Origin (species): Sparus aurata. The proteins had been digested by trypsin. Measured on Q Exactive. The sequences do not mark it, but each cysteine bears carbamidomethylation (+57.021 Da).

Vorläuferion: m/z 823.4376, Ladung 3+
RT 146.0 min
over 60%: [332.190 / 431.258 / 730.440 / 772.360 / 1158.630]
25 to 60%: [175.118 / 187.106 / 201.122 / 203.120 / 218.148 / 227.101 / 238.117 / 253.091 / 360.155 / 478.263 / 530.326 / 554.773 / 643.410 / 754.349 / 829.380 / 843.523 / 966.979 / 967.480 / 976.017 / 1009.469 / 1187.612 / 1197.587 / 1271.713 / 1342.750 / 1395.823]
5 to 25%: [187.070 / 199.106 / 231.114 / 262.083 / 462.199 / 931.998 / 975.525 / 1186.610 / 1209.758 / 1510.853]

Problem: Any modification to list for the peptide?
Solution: No, none.

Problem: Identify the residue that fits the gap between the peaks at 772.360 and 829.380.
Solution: Delta = 57.020; match: glycine (G) (residue mass 57.021).

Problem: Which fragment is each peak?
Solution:
ion	m/z
int(GE)	187.070
int(PT)	199.106
y2-NH3	201.122
y2	218.148
b2	262.083
y3	332.190
y4	431.258
b4	462.199
y5	530.326
y6	643.410
y7	730.440
b8-H2O	754.349
b8	772.360
b9	829.380
y8	843.523
b11-H2O	1009.469
y11	1158.630
b13	1197.587
y12	1271.713
y13	1342.750

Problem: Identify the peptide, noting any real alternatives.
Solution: CTVTGPGVGPTVAIGEELSLVVNAK
Match confidence: 99%

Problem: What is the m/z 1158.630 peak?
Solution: m/z 1158.630, ion y11, the last 11 residues (GEELSLVVNAK), charge 1+.

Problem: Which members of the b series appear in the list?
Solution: b2, b4, b8, b9 and b13.

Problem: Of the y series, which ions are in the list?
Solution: y2, y3, y4, y5, y6, y7, y8, y11, y12 and y13.